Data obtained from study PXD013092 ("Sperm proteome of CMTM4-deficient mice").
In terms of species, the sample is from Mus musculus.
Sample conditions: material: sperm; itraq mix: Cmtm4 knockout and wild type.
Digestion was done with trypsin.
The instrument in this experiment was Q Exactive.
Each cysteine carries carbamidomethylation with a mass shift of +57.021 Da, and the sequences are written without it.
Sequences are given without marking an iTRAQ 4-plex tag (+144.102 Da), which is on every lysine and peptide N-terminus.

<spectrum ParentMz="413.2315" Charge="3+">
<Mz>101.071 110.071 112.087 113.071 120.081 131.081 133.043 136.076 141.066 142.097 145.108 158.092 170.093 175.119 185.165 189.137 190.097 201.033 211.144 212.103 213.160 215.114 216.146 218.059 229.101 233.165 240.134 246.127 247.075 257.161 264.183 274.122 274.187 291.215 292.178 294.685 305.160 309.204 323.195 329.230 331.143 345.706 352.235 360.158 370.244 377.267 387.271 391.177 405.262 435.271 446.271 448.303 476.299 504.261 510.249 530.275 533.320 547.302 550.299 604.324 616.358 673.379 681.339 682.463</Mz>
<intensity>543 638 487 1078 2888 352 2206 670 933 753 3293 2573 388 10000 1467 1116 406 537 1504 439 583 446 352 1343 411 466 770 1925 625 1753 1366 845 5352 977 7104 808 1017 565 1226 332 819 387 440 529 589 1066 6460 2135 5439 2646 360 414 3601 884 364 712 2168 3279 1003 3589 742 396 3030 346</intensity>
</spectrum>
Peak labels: 175.119: y1+; 274.187: y2+; 387.271: y3+; 547.302: y4+; 604.324: y5+; 292.178: b1+; 405.262: b2+; 476.299: b3+; 533.320: b4+; 158.092: y1-NH3+; 257.161: y2-NH3+; 370.244: y3-NH3+; 530.275: y4-NH3+; 616.358: b5-H2O+; 673.379: b6-H2O+; 264.183: a1+; 377.267: a2+; 448.303: a3+; 185.165: internal LV-CO; 213.160: internal LV; 218.059: internal GC; 246.127: internal CL-CO; 274.122: internal CL; 331.143: internal GCL; 112.087: imm(R-NH3); 120.081: imm(F); 133.043: imm(C(cam)); 145.108: intact tag
Candidate: FIAGTGCLVR
Confidence: confident, 99%
Modified residues: only the fixed ones | Formula: C52[13C]3H92N15[15N]O14S | Bonds covered: 9 of 9 | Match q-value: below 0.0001 | From protein: Glycerol-3-phosphate phosphatase (Pgp, Q8CHP8) | Observed mass: 1236.673 Da